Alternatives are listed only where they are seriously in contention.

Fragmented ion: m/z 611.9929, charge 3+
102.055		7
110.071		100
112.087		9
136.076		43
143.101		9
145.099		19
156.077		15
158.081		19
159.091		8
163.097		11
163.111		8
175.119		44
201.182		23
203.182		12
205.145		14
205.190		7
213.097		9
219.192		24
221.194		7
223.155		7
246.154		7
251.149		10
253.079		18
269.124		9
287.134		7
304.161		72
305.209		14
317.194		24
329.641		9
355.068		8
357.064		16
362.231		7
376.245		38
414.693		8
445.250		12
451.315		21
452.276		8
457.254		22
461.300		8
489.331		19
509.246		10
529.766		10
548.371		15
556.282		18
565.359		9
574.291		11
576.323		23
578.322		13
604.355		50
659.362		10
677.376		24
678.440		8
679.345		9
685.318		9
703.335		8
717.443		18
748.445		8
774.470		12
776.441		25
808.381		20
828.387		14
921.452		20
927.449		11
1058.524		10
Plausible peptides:
1. [iTRAQ8plex]-GVN[Deamidated]TVHLEIFDER, probability 99%
Modified residues: an iTRAQ 8-plex tag on the N-terminus and deamidation on N3; Elemental formula: C74[13C]7H128N21[15N]O26; Calculated mass: 1832.9575 Da; Protein match: Toll-interacting protein (G8GV24); Position in protein: 120-132; Species: Penaeus vannamei; Order not fixed by the main ion series: I9-D11
Interpreted peaks:
102.055: imm(E)
110.071: imm(H)
112.087: imm(R-NH3)
175.119: y1+
287.134: y2-NH3+
304.161: y2+
362.231: b1+
457.254: b6++
461.300: b2+
529.766: y8++
576.323: b3+
578.322: b8++
659.362: b4-H2O+
677.376: b4+
679.345: y5+
748.445: a5+
776.441: b5+
808.381: y6+
921.452: y7+
1058.524: y8+

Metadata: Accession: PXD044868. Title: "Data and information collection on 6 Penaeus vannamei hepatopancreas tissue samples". This sample is of Penaeus vannamei origin. Experimental condition: material: hepatopancreas; treatment: white spot syndrome virus infection; time: 12 h post infection. For digestion, trypsin was used. Which instrument? Q Exactive HF.